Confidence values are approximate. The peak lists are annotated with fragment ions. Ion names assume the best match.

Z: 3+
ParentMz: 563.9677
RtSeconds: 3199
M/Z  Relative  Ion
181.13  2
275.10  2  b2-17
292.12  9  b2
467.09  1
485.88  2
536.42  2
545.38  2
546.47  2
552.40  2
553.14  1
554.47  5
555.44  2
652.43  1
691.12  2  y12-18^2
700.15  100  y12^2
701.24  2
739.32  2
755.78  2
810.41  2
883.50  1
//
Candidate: YQPTEIGLHELYVK
Match confidence: 0.60
Alternatives: other (confidence 0.40)

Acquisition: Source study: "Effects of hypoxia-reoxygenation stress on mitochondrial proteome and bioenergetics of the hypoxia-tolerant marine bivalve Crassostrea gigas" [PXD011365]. The sample comes from Magallana gigas. The sample: material: gill mitochondria. enzyme=trypsin. Fragmented by CID. Fragment m/z values are accurate only to about 0.5.